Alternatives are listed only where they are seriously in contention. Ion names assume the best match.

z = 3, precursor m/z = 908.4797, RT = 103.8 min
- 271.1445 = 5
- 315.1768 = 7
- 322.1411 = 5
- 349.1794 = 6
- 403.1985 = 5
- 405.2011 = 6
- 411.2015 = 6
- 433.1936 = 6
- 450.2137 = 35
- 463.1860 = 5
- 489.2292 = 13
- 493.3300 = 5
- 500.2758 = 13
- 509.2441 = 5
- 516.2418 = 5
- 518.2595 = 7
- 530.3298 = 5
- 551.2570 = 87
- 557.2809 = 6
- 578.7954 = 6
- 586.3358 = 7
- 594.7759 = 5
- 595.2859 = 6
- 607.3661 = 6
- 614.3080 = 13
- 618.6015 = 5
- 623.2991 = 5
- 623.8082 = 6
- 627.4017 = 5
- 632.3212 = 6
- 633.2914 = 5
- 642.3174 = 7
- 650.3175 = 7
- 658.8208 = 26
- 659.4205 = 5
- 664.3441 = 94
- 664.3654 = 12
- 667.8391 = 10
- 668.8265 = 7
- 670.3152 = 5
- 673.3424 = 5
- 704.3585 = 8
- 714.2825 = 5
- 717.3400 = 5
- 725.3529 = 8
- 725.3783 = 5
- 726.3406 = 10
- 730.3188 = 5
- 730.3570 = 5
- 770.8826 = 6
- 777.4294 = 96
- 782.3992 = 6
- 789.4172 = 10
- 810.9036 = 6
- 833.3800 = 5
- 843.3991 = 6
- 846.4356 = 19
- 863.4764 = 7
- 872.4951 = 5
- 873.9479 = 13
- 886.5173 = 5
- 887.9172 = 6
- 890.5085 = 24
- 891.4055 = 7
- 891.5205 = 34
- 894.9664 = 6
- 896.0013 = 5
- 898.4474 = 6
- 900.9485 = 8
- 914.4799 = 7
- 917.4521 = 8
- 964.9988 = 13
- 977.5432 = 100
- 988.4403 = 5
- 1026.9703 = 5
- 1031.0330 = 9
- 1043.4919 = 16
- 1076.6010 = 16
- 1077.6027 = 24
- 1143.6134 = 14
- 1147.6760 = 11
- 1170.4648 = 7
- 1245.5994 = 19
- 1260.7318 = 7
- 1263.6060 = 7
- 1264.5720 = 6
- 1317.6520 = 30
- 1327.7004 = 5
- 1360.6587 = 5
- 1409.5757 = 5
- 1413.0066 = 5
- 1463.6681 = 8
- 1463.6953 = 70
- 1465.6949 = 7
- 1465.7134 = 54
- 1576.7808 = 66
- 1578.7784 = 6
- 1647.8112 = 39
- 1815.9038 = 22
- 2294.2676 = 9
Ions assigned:
322.1411,GYT internal
403.1985,b4-H2O
433.1936,y3-NH3
450.2137,y3
518.2595,b5
551.2570,y4
633.2914,b6
664.3441,y5
777.4294,y6
872.4951,y7-H2O
890.5085,y7
977.5432,y8
1043.4919,b10-H2O
1076.6010,y9
1143.6134,y21-NH3++
1245.5994,b12-H2O
1260.7318,y11
1263.6060,b12
1463.6953,b14
1576.7808,b15
1647.8112,b16
1815.9038,b18-H2O
Candidate sequences:
1. VGYTPDVLTDTTAELAVSLLLTTC[+71.0371]R (0.99)
Modifications: propionamide on C24; Molecular formula: C119H199N29O41S; Theoretical neutral mass: 2722.4099 Da; Matched intensity: 52%; Bonds covered: 12 of 24; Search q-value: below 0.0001; From protein: Glyoxylate reductase/hydroxypyruvate reductase (GRHPR, Q9UBQ7)

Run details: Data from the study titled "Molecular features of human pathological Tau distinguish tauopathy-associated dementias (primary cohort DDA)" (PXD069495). The analysed material came from Homo sapiens. The peptides result from digestion with trypsin. The peptides were measured on timsTOF Pro.